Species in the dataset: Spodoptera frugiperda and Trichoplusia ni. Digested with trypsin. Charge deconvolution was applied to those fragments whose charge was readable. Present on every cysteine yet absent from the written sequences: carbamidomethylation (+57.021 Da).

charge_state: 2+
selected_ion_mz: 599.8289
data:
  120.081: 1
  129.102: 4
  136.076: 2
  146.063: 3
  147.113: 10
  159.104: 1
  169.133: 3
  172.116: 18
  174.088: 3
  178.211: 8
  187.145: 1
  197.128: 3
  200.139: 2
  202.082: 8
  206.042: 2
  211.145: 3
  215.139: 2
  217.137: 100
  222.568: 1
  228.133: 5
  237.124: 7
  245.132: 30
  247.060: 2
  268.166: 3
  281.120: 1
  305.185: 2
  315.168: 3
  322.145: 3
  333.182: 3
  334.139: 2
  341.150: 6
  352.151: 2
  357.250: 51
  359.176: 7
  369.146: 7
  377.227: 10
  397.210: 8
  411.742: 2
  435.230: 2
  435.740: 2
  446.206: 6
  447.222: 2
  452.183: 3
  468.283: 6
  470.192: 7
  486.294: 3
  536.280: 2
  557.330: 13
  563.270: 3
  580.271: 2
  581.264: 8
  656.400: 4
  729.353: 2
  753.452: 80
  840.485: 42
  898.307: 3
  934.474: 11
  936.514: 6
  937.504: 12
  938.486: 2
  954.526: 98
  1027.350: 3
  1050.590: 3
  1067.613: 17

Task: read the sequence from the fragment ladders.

The neutral mass calculated from the precursor m/z 599.8289 and charge 2+ is 1197.643 Da.

Take water plus a proton (19.018) as the start and read the y series from the C-terminus:
y1 147.113: +128.095 = K
y3 357.250: +210.137 = tentatively L/I + P, order unknown
y4 486.294: +129.044 = E
y5 557.330: +71.036 = A
y6 656.400: +99.070 = V
y7 753.452: +97.052 = P
y8 840.485: +87.033 = S
y9 954.526: +114.041 = N
y10 1067.613: +113.087 = L/I
Step from the final y ion to the whole peptide (MH+): 131.04 = M

Starting from a proton (1.007), the b series reads from the N-terminus:
b2 245.132: +244.125 = tentatively F + P, or L/I + M, order unknown
b3 359.176: +114.044 = N
b4 446.206: +87.030 = S

Putting the steps together: MLNSPVAE{210.137}K. This is not a full sequence. Read L as L or I.

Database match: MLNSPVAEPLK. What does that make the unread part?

210.137 Da is PL, whose residues add up to 210.137.
Whole peptide: calculated 1197.643 Da, measured 1197.643.

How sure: 99%
Ion assignments:
  217.137 a2
  954.526 y9
  753.452 y7
  357.250 y3
  840.485 y8
  245.132 b2
  1067.613 y10
  557.330 y5
  937.504 y9-NH3
  377.227 y7^2
  147.113 y1
  397.210 int PVAE
  202.082 int NS
  359.176 b3
  468.283 y4-H2O
  936.514 y9-H2O
  446.206 b4
  228.133 int LN
  129.102 y1-H2O
  656.400 y6
  486.294 y4
  1050.590 y10-NH3
  197.128 int PV
  174.088 int NS-CO
  315.168 int LNS
  169.133 int PV-CO
  211.145 int PL
  268.166 int PVA
  411.742 y8-H2O^2
  200.139 int LN-CO